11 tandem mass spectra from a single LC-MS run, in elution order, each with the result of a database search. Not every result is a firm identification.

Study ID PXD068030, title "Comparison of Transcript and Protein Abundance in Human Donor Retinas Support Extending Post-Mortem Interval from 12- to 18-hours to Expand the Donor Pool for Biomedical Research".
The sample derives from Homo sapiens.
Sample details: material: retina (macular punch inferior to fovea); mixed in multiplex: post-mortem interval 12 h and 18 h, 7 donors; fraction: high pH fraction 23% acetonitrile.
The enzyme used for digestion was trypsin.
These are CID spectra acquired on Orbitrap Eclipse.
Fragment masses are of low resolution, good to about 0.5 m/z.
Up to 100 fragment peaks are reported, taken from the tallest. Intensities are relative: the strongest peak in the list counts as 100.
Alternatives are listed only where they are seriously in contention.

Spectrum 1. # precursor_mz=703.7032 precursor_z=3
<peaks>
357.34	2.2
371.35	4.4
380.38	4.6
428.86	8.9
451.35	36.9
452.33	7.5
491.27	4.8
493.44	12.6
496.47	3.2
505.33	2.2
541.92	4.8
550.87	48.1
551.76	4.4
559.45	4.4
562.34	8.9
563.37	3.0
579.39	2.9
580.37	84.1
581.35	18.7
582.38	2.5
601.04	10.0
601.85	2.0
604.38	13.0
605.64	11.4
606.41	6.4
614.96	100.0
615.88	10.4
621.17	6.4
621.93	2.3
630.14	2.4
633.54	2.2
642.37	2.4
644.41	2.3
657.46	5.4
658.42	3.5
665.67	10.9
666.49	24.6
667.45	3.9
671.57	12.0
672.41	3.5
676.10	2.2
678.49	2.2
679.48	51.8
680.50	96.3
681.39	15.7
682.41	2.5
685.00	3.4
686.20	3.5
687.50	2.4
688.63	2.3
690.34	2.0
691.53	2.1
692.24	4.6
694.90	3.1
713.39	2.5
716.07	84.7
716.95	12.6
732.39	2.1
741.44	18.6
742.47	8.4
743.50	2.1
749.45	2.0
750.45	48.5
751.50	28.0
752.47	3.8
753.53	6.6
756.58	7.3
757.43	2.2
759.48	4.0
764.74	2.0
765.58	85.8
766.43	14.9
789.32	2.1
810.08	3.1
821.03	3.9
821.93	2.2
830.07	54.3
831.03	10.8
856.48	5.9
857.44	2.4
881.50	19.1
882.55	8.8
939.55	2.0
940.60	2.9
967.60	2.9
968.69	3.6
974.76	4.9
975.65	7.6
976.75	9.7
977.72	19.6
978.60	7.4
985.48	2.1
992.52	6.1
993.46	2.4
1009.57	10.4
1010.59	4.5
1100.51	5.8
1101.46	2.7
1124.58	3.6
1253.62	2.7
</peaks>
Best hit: [+304.2071]-WLHN[+0.9840]EDQMAVEK[+304.2071]
Estimated confidence: confident
Bonds covered: 11 of 11; Protein match: Transaldolase (TALDO1, P37837)
Peak labels:
428.86: b4(2+)
451.35: y1
452.33: y1 iso1
491.27: b1
493.44: b5(2+)
505.33: y6(2+)
550.87: b6(2+)
562.34: y2-H2O
580.37: y2
581.35: y2 iso1
604.38: b2
614.96: b7(2+)
679.48: y3
680.50: b8(2+)
716.07: b9(2+)
741.44: b3
742.47: b3 iso1
750.45: y4
751.50: y4 iso1
765.58: b10(2+)
830.07: b11(2+)
856.48: b4
857.44: b4 iso1
881.50: y5
882.55: y5 iso1
985.48: b5
1009.57: y6
1010.59: y6 iso1
1100.51: b6
1101.46: b6 iso1
1124.58: y7
1253.62: y8

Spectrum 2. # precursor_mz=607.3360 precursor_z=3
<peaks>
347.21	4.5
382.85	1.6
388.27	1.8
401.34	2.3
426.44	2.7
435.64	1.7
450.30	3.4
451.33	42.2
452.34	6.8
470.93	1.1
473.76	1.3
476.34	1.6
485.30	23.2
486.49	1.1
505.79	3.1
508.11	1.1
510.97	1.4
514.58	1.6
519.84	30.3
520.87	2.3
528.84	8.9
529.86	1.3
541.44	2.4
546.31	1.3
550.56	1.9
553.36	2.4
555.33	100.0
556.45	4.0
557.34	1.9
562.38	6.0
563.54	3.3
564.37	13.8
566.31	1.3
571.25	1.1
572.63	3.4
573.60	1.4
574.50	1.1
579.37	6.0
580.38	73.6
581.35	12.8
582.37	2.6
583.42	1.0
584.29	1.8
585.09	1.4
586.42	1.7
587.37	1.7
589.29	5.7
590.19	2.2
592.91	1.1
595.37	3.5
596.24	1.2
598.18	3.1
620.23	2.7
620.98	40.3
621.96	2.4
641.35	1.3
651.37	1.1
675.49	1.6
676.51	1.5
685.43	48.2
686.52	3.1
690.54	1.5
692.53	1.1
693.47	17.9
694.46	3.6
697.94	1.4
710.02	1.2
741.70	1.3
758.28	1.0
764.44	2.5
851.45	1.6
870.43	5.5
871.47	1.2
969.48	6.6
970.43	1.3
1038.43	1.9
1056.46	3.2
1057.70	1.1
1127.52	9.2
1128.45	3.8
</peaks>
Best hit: [+304.2071]-FN[+0.9840]TSDVSAIEK[+304.2071]
Estimated confidence: likely
Peak labels:
347.21: y3(2+)
426.44: y5(2+)
451.33: y1
452.34: b1
485.30: b6(2+)
519.84: b7-H2O(2+)
528.84: b7(2+)
555.33: b8-H2O(2+)
562.38: y2-H2O
564.37: b8(2+)
580.38: y2
581.35: y2 iso1
620.98: b9(2+)
693.47: y3
694.46: y3 iso1
764.44: y4
870.43: b5
871.47: b5 iso1
969.48: b6
970.43: b6 iso1
1056.46: b7
1127.52: b8
1128.45: b8 iso1

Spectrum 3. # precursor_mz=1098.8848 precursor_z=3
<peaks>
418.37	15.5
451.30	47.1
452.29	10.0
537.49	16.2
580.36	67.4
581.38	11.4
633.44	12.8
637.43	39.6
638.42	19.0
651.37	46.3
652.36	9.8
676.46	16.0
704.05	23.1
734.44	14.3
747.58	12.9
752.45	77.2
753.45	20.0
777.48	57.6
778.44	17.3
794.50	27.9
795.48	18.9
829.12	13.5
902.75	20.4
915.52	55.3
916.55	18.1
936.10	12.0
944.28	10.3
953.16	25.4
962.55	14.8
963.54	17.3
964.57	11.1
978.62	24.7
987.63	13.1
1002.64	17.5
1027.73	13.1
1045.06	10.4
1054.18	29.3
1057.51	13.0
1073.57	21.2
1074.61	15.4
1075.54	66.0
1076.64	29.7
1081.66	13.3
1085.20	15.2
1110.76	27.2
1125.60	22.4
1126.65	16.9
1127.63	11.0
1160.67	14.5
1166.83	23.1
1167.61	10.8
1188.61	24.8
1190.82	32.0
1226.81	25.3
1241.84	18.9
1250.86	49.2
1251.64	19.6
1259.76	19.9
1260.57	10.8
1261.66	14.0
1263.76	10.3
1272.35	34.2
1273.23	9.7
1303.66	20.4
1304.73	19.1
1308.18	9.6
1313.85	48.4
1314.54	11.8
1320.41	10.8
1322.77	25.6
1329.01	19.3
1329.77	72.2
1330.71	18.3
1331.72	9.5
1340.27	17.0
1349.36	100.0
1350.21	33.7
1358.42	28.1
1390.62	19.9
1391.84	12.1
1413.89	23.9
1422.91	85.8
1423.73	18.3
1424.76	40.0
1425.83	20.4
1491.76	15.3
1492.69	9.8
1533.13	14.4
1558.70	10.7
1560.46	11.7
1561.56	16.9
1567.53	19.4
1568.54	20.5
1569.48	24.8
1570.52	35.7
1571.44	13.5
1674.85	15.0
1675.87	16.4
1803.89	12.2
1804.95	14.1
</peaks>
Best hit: [+304.2071]-ITR[+0.9840]TPQASTYSYETSDLC[+57.0215]YTAEK[+304.2071]
Estimated confidence: probable
Bonds covered: 19 of 22; Protein match: Microtubule-associated protein 1B (MAP1B, P46821)
Peak labels:
418.37: b1
451.30: y1
452.29: y1 iso1
537.49: b7(2+)
580.36: y2
581.38: y2 iso1
633.44: y3-H2O
651.37: y3
652.36: y3 iso1
676.46: b3
734.44: y4-H2O
747.58: b11-H2O(2+)
752.45: y4
753.45: y4 iso1
777.48: b4
778.44: b4 iso1
829.12: b12-H2O(2+)
902.75: b13(2+)
915.52: y5
916.55: y5 iso1
936.10: y13(2+)
953.16: b14(2+)
987.63: b15-H2O(2+)
1002.64: b6
1045.06: b16-H2O(2+)
1054.18: b16(2+)
1057.51: y6-H2O
1073.57: b7
1074.61: b7 iso1
1075.54: y6
1076.64: y6 iso1
1110.76: b17(2+)
1160.67: b8
1188.61: y7
1190.82: b18(2+)
1259.76: y19(2+)
1261.66: b9
1272.35: b19(2+)
1303.66: y8
1304.73: y8 iso1
1313.85: b20-H2O(2+)
1322.77: b20(2+)
1349.36: b21-H2O(2+)
1358.42: b21(2+)
1390.62: y9
1422.91: b22(2+)
1424.76: b10
1425.83: b10 iso1
1491.76: y10
1492.69: y10 iso1
1674.85: b12
1675.87: b12 iso1
1803.89: b13
1804.95: b13 iso1

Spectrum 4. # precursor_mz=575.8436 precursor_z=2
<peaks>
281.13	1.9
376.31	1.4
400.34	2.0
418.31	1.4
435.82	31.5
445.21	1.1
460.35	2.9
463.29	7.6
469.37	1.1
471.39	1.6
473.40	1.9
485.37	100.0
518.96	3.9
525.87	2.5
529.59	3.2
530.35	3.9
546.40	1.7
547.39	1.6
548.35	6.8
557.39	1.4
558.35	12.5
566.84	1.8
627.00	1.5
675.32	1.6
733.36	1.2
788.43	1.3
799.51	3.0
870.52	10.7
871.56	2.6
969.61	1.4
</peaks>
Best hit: [+304.2071]-LQGPVAVY
Estimated confidence: probable
Bonds covered: 4 of 7; Protein match: Neural cell adhesion molecule 1 (NCAM1, P13591)
Peak labels:
281.13: y2
530.35: y5-H2O
548.35: y5
799.51: b5
870.52: b6
871.56: b6 iso1
969.61: b7

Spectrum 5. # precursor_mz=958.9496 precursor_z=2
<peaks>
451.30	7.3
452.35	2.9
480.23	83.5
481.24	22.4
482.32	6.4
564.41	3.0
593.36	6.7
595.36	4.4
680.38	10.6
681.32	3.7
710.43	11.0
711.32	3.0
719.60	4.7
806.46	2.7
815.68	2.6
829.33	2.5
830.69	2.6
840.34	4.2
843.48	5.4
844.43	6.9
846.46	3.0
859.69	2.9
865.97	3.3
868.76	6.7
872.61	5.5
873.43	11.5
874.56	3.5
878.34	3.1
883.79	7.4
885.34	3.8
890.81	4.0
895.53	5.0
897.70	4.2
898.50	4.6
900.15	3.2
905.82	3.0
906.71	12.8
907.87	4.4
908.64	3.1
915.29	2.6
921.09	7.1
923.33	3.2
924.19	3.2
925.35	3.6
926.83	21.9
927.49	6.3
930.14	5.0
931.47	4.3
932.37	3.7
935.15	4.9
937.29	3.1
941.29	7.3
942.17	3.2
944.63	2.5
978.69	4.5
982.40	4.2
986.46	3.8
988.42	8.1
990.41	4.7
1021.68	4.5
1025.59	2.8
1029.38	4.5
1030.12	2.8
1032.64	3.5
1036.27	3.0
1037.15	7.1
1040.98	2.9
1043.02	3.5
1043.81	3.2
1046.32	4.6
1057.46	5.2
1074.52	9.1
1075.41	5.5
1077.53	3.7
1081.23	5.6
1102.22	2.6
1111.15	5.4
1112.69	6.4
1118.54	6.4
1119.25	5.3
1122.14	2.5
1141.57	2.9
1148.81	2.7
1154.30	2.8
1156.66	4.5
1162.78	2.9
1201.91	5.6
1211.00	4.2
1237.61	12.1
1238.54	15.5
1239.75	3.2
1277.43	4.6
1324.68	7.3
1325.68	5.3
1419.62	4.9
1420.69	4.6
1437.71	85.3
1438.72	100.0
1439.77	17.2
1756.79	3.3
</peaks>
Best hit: [+304.2071]-EDGSFSFYSLPSGGY
Estimated confidence: probable
Bonds covered: 6 of 14
Peak labels:
480.23: y5
481.24: y5 iso1
593.36: y6
680.38: y7
681.32: y7 iso1
840.34: b5
843.48: y8
927.49: b6
990.41: y9
1074.52: b7
1075.41: b7 iso1
1077.53: y10
1237.61: b8
1324.68: b9
1325.68: b9 iso1
1419.62: b10-H2O
1420.69: b10-H2O iso1
1437.71: b10

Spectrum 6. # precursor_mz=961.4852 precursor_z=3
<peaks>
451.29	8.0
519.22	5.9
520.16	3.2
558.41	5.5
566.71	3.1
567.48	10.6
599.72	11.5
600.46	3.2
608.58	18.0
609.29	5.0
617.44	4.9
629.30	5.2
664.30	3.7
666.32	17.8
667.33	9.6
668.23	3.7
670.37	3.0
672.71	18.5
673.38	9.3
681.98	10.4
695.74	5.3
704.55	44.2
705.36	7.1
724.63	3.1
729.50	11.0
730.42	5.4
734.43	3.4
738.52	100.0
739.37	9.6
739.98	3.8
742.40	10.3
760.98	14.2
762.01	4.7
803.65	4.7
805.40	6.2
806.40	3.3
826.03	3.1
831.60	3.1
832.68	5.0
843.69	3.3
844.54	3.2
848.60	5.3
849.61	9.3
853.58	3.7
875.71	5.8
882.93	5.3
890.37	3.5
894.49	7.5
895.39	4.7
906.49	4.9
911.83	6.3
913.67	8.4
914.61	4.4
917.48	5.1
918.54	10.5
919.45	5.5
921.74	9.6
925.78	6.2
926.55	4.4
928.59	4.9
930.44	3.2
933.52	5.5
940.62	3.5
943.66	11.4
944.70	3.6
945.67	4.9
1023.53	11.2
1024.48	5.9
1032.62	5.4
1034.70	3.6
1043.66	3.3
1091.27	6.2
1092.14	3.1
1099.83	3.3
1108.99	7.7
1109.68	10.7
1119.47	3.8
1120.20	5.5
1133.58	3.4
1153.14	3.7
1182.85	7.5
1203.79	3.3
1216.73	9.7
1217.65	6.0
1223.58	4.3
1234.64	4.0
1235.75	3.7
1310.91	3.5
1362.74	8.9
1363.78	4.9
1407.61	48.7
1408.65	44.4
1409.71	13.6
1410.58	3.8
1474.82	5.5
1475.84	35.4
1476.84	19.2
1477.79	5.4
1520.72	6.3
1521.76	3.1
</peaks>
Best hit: [+304.2071]-N[+0.9840]VNTALNTTQIPSSIEDIFNDDR
Estimated confidence: possible
Close rivals: [+304.2071]-NVN[+0.9840]TALNTTQIPSSIEDIFNDDR (possible)
Positional isomers that this scan does not fully resolve.
Protein match: NEDD8-activating enzyme E1 regulatory subunit (NAE1, Q13564)
Peak labels (top candidate):
519.22: y4
567.48: b8(2+)
666.32: y5
667.33: y5 iso1
681.98: b10(2+)
704.55: y12(2+)
729.50: b11-H2O(2+)
734.43: b4
738.52: b11(2+)
760.98: y13(2+)
805.40: b5
806.40: b5 iso1
894.49: y7
895.39: y7 iso1
918.54: b6
919.45: b6 iso1
921.74: b15-H2O(2+)
1023.53: y8
1024.48: y8 iso1
1032.62: b7
1133.58: b8
1216.73: b9-H2O
1223.58: y10
1234.64: b9
1235.75: b9 iso1
1362.74: b10
1363.78: b10 iso1
1407.61: y12
1408.65: y12 iso1
1475.84: b11
1476.84: b11 iso1
1520.72: y13
1521.76: y13 iso1

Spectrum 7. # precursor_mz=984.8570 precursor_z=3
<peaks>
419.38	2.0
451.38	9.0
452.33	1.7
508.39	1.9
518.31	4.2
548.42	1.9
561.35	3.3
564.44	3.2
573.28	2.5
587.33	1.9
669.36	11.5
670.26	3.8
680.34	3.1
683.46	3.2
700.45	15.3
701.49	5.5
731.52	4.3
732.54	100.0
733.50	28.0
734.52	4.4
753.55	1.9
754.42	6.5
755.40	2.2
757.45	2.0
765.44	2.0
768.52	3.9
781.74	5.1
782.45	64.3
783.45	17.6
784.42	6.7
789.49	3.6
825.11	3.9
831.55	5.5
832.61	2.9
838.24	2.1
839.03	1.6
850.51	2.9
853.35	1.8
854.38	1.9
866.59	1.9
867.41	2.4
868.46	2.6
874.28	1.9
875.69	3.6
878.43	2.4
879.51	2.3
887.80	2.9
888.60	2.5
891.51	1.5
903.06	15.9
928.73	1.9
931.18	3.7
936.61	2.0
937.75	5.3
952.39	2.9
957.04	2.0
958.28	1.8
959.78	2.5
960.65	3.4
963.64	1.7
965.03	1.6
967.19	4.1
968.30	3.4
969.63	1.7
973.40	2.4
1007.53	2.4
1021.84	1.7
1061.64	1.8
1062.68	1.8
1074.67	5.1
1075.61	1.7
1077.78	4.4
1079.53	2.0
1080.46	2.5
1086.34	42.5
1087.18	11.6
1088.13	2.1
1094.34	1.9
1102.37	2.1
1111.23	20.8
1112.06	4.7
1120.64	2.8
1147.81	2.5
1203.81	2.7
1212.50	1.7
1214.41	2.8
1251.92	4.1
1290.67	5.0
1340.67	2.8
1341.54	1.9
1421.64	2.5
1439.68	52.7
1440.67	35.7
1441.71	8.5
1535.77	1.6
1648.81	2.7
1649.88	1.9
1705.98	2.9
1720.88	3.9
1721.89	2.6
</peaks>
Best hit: [+304.2071]-NVC[+47.9847]LPPEMEVALTEDQVPALK[+304.2071]
Estimated confidence: probable
Bonds covered: 13 of 20; Protein match: Microtubule-associated protein 4 (MAP4, P27816)
Peak labels:
419.38: b1
451.38: y1
452.33: y1 iso1
518.31: b2
564.44: y2
669.36: b3
670.26: b3 iso1
700.45: y10-H2O(2+)
732.54: y4
733.50: y4 iso1
754.42: a4
768.52: b11(2+)
782.45: b4
783.45: b4 iso1
825.11: b12(2+)
831.55: y5
832.61: y5 iso1
959.78: y6
1074.67: y7
1075.61: y7 iso1
1086.34: y17(2+)
1111.23: b17(2+)
1203.81: y8
1535.77: b11
1648.81: b12
1649.88: b12 iso1

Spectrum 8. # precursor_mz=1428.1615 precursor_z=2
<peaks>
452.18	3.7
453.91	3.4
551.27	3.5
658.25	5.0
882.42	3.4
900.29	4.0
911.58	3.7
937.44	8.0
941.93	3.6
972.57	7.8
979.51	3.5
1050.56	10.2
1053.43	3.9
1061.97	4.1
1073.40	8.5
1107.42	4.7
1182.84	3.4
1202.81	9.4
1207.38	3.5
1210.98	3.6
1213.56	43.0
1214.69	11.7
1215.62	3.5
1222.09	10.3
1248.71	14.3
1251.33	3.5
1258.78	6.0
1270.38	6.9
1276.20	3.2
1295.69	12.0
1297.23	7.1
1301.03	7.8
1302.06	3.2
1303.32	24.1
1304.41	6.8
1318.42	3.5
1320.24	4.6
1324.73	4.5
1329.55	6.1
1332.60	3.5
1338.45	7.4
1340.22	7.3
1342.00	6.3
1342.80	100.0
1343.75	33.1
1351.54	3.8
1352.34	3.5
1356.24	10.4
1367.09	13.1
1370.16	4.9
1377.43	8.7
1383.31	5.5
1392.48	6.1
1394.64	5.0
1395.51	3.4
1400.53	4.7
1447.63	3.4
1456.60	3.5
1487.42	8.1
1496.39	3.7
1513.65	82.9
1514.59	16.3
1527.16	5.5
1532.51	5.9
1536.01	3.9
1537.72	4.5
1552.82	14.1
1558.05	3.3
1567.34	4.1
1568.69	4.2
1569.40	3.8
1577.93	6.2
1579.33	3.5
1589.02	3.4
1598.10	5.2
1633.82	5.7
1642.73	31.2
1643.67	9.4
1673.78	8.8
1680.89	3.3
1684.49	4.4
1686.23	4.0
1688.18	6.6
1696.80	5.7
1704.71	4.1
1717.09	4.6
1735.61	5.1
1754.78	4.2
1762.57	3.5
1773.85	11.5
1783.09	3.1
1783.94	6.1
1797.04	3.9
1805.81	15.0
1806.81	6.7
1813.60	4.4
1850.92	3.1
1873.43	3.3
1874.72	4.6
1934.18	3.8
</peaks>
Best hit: [+304.2071]-FVAISDLYEPIDDGC[+57.0215]ESQVFC[+57.0215]S
Estimated confidence: probable
Bonds covered: 8 of 21; Protein match: Rab GDP dissociation inhibitor alpha (GDI1, P31150)
Peak labels:
452.18: b1
551.27: b2
937.44: b6
1050.56: b7
1073.40: y9
1213.56: b8
1214.69: b8 iso1
1303.32: y11
1304.41: y11 iso1
1324.73: b9-H2O
1342.80: b9
1343.75: b9 iso1
1513.65: y13
1514.59: y13 iso1
1552.82: b11
1642.73: y14
1643.67: y14 iso1
1783.09: b13
1805.81: y15
1806.81: y15 iso1

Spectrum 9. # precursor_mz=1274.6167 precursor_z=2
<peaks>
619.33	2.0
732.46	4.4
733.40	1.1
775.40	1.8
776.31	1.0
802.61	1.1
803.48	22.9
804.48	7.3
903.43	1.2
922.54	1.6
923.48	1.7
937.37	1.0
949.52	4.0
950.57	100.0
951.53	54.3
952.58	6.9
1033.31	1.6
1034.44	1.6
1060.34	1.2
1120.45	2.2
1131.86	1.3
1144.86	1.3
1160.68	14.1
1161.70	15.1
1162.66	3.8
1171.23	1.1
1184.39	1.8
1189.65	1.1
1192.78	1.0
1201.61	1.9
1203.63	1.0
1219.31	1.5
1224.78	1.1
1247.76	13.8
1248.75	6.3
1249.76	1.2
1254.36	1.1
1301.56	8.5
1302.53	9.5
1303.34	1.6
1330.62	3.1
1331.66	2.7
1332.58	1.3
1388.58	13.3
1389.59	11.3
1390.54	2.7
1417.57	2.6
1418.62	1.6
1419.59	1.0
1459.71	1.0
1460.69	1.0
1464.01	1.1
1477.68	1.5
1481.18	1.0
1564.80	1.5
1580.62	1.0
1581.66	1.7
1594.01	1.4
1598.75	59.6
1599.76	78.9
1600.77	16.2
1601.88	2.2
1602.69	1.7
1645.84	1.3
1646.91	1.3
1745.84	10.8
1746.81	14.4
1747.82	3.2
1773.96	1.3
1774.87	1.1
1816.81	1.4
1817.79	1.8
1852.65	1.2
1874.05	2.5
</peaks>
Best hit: [+304.2071]-GQELAFPLSPDWQVDYESY
Estimated confidence: confident
Bonds covered: 5 of 18; Protein match: Elongation factor 1-gamma (EEF1G, P26641)
Peak labels:
732.46: b4
733.40: b4 iso1
803.48: b5
804.48: b5 iso1
950.57: b6
951.53: b6 iso1
1160.68: b8
1247.76: b9
1248.75: b9 iso1
1301.56: y10
1388.58: y11
1389.59: y11 iso1
1598.75: y13
1745.84: y14
1746.81: y14 iso1

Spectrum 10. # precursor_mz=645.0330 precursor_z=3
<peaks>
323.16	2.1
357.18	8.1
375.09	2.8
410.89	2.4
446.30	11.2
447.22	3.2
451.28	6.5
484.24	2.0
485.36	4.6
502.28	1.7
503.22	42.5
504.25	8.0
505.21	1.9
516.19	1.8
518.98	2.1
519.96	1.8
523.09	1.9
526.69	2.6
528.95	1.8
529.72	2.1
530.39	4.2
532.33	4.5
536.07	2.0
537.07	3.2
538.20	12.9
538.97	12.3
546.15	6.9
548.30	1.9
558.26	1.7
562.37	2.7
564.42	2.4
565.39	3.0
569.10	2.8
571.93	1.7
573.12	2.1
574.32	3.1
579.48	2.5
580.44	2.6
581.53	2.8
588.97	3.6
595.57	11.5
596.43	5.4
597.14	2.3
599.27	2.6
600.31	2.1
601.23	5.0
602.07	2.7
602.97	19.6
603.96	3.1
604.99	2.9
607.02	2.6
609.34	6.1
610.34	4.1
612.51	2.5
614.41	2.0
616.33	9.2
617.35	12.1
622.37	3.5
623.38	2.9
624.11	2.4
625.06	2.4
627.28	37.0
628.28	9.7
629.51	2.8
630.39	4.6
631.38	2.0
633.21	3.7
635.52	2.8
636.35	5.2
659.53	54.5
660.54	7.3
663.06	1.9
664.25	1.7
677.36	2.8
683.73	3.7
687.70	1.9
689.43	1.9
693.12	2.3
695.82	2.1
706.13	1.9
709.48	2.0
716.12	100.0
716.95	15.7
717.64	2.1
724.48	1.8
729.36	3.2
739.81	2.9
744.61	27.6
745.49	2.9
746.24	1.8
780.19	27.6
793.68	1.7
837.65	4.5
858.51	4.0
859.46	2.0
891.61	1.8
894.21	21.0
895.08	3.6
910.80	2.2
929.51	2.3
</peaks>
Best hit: [+304.2071]-VTSEVALAEILGADLQ
Estimated confidence: probable
Bonds covered: 8 of 15; Protein match: Retinol-binding protein 3 (RBP3, P10745)
Peak labels:
357.18: y3-H2O
375.09: y3
446.30: y4
447.22: y4 iso1
503.22: y5
504.25: y5 iso1
538.20: b8(2+)
602.97: b9(2+)
616.33: y6
659.53: b10(2+)
716.12: b11(2+)
729.36: y7
744.61: b12(2+)
780.19: b13(2+)
858.51: y8
859.46: y8 iso1
894.21: b15(2+)
929.51: y9

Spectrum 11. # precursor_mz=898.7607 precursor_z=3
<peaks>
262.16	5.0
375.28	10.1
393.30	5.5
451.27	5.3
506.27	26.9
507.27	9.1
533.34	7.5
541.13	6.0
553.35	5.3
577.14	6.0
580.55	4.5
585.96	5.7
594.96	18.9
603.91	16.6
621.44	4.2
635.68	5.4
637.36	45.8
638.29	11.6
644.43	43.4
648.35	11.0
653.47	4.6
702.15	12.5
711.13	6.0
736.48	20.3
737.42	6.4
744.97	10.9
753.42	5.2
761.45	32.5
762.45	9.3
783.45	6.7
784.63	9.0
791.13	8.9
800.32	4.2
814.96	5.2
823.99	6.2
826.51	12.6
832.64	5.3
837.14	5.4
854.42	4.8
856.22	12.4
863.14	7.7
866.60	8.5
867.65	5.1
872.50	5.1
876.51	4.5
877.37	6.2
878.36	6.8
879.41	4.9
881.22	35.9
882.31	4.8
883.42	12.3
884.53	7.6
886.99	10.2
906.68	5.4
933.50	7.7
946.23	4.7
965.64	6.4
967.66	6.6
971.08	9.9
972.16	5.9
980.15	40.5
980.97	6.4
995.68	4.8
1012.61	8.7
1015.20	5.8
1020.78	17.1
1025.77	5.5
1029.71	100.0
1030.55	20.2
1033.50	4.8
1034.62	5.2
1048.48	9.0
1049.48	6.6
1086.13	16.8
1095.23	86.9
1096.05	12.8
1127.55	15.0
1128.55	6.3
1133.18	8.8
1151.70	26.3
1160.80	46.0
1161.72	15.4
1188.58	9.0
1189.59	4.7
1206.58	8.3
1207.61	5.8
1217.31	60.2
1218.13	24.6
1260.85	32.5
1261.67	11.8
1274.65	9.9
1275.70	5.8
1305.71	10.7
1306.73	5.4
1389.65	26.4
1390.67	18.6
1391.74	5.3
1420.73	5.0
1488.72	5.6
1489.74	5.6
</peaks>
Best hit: [+304.2071]-EVDLN[+0.9840]GDGTVDFDEFVMMLSR
Estimated confidence: confident
Bonds covered: 18 of 20; Protein match: Calcium-binding protein 4 (CABP4, P57796)
Peak labels:
262.16: y2
375.28: y3
506.27: y4
507.27: y4 iso1
533.34: b2
603.91: b9(2+)
637.36: y5
638.29: y5 iso1
644.43: b10-H2O(2+)
648.35: b3
653.47: b10(2+)
702.15: b11-H2O(2+)
736.48: y6
737.42: y6 iso1
744.97: y12(2+)
761.45: b4
762.45: b4 iso1
784.63: b12(2+)
823.99: y14(2+)
876.51: b5
881.22: y15(2+)
883.42: y7
884.53: y7 iso1
933.50: b6
967.66: y17(2+)
971.08: b15-H2O(2+)
980.15: b15(2+)
1012.61: y8
1020.78: b16-H2O(2+)
1029.71: b16(2+)
1048.48: b7
1049.48: b7 iso1
1086.13: b17-H2O(2+)
1095.23: b17(2+)
1127.55: y9
1128.55: y9 iso1
1151.70: b18-H2O(2+)
1160.80: b18(2+)
1188.58: b9-H2O
1206.58: b9
1207.61: b9 iso1
1217.31: b19(2+)
1260.85: b20(2+)
1274.65: y10
1275.70: y10 iso1
1305.71: b10
1306.73: b10 iso1
1389.65: y11
1390.67: y11 iso1
1420.73: b11
1488.72: y12
1489.74: y12 iso1